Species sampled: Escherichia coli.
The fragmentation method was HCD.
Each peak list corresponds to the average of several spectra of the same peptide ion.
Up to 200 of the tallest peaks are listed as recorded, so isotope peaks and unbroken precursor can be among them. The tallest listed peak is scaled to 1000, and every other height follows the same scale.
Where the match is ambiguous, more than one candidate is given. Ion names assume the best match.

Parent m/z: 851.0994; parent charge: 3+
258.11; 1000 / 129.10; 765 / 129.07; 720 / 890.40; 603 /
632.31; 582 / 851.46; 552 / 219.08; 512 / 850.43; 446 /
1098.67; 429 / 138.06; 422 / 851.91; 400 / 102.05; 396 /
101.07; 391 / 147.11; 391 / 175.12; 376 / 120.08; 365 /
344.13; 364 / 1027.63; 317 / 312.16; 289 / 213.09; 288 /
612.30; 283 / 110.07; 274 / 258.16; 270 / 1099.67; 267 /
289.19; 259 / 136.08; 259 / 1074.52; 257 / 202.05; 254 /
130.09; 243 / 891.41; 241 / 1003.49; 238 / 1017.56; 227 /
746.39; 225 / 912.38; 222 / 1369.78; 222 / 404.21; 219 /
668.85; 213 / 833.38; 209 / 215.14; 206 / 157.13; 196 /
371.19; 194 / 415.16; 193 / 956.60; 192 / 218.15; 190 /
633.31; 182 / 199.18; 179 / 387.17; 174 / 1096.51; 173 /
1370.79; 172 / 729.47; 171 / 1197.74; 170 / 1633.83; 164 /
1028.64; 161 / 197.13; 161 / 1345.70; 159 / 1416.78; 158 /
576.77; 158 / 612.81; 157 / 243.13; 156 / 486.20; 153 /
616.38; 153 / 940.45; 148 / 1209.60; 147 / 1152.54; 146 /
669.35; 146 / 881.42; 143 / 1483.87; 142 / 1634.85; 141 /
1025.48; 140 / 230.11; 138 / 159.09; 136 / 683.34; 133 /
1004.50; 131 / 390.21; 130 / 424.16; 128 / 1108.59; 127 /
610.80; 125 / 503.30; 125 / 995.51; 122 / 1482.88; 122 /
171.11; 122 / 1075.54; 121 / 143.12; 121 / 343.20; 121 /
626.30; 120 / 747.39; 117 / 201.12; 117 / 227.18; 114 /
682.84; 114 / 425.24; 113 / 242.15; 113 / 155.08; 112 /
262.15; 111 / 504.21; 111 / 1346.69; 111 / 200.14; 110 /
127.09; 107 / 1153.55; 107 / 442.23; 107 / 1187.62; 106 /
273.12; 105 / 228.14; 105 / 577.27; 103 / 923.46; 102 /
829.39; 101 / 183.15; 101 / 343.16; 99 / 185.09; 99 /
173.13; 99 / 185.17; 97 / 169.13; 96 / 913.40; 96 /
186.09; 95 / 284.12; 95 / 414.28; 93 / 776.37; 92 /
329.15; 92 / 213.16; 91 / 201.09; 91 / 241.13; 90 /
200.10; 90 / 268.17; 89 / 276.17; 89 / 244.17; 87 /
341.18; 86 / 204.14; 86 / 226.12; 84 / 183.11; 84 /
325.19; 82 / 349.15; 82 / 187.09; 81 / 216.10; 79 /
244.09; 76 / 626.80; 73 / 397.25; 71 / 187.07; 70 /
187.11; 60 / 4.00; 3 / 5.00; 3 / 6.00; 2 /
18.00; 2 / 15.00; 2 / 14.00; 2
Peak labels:
y1 +K 147.11
y2 +A 218.15
y3 +A 289.19
y4 +D 404.21
y6 +PM 632.31
y8 +GS 776.37
y9 +G 833.38
y10 +G 890.40
y11 +L 1003.49
y12 +A 1074.52
y13 +I 1187.62
y17 1633.83
b2 +GA 129.07
b3 +E 258.11
b4 +L 371.19
b5 +A 442.23
b11 1152.54
b11++ 576.77
b12++ +V 626.30
b13++ +I 682.84
y1-H2O 129.10
y1-NH3 130.09
y2-H2O 200.14
y2-NH3 201.12
a2 101.07
a3 230.11
a4 343.20
int LGG 228.14
int ALG 242.15
int ANS 273.12
int PMD 344.13
int NSF 349.15
int PMDA 415.16
int PMDAA 486.20
Imm-E 102.05
Imm-F 120.08
b11++ isotope 577.27
b12++ isotope 626.80
y6 isotope 633.31
b13++ isotope 683.34
y10 isotope 891.41
y11 isotope 1004.50
y12 isotope 1075.54
b11 isotope 1153.55
y17 isotope 1634.85
Sequences that fit:
  GAELANSFKPDVIIALGGGSPMDAAK + a sodium ion in place of a proton (+21.982 Da) (site open) - secure
From protein: Bifunctional aldehyde-alcohol dehydrogenase AdhE (adhE, P0A9Q7)
Protein positions: 528-553
Organism: Escherichia coli